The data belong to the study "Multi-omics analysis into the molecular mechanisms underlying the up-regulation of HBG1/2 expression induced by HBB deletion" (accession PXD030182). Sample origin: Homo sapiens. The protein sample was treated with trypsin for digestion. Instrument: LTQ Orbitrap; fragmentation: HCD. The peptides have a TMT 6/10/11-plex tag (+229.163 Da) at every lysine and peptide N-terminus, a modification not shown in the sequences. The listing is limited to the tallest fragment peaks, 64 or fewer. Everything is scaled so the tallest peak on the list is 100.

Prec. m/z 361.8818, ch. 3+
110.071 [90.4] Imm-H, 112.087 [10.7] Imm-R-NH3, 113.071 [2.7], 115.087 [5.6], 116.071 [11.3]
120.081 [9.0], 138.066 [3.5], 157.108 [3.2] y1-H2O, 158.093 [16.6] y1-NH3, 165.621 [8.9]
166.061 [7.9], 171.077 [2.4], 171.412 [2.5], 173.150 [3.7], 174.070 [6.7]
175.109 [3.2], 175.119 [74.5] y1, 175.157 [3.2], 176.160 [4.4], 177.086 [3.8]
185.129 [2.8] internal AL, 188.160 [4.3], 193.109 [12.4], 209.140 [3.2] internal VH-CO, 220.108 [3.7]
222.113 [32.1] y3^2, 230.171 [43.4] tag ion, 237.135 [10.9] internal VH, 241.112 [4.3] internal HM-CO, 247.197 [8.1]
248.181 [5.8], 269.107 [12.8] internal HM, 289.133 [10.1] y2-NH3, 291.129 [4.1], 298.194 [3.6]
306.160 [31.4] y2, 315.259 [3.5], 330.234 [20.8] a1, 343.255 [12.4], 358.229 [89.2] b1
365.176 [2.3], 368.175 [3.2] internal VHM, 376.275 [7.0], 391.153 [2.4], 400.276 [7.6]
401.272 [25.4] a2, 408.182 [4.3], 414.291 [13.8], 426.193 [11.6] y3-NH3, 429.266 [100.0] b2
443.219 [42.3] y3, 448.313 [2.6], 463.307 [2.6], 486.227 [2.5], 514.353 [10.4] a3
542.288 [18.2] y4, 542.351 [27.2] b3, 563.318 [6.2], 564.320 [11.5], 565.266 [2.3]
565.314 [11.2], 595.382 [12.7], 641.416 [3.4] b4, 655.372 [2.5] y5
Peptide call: QALVHMR
Reliability: firm
Also possible: -
PTMs: only the fixed ones
Calculated monoisotopic mass: 1082.6222 Da
Backbone bonds with an ion: 6 of 6
From protein: Probable E3 ubiquitin-protein ligase HECTD4 (HECTD4, Q9Y4D8)
Species: Homo sapiens
Order not shown by the fragments: none